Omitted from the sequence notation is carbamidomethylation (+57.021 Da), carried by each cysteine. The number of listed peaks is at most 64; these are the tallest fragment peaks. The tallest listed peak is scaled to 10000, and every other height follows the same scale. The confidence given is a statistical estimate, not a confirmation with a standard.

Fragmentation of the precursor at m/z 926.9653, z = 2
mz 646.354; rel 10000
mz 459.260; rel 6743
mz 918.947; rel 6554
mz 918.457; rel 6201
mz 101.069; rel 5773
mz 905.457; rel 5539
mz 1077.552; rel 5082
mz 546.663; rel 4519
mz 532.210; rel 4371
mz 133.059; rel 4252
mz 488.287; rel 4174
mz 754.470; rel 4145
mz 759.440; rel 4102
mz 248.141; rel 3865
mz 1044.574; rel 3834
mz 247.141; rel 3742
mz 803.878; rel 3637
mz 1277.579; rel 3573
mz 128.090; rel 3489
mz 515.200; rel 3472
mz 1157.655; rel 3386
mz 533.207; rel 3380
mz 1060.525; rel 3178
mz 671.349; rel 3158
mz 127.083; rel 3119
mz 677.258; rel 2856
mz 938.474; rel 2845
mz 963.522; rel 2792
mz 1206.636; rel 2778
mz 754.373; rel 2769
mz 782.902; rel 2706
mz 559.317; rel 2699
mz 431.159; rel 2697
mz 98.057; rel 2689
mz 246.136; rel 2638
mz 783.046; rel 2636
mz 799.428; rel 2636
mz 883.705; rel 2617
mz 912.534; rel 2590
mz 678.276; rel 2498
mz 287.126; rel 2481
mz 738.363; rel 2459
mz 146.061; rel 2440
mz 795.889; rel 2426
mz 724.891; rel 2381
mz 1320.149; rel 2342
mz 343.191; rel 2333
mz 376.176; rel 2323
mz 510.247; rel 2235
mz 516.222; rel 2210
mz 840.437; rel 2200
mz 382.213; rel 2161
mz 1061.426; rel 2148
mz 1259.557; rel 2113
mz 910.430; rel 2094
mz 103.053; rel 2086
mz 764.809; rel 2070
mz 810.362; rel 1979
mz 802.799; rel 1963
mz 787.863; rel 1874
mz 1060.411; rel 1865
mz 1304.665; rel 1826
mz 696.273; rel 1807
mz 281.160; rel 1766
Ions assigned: 488.29 = y4, 559.32 = y5 +A, 646.35 = y6 +S, 759.44 = y7 +I, 963.52 = y9 +GF, 1077.55 = y10 +N, 247.14 = b2 +VF, 1060.53 = y10-NH3, 1277.58 = b11-NH3, 918.46 = prec-NH3(2+), 101.07 = imm(Q)
Best hit: VFDK[Carbamyl]DQNGFISAAELR - 40%
Neutral mass: 1851.916 Da

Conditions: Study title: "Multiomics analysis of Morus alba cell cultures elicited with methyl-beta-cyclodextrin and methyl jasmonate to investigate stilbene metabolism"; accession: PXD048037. Origin (species): Morus alba. Sample details: material: suspension culture cells; extract: total protein, phenol extraction, tryptic digest. Proteins were cut into peptides with trypsin. Recorded with CID fragmentation (instrument: 6550 iFunnel Q-TOF LC/MS).